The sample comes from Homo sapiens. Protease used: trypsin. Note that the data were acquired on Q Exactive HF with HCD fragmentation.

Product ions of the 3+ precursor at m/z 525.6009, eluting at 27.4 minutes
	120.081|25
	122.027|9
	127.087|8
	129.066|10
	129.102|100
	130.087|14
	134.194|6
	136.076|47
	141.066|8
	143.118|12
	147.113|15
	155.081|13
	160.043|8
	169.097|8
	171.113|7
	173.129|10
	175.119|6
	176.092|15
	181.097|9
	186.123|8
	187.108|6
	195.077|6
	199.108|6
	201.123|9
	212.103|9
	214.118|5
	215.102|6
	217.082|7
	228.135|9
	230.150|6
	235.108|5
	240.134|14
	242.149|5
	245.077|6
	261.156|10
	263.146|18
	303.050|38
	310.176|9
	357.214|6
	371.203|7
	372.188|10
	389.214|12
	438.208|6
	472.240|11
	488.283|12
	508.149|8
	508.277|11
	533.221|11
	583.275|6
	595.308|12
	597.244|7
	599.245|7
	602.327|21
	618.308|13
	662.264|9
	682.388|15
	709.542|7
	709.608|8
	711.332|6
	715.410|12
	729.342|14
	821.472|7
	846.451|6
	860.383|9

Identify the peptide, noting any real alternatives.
{"KEVDEQMLNVQNK": 0.99}

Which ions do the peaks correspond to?
ion	m/z
y1-H2O	129.10
y1-NH3	130.09
y1	147.11
a2	230.15
b2-H2O	240.13
y2	261.16
b3	357.21
y3-H2O	371.20
y3-NH3	372.19
y3	389.21
b4	472.24
y4	488.28
b5-H2O	583.28
y5	602.33
b6-H2O	711.33
y6	715.41
b6	729.34
y7	846.45
b7	860.38

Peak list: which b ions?
b3, b4, b6 and b7.

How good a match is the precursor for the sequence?
Theoretical m/z 525.5996; mass error +2.5 ppm.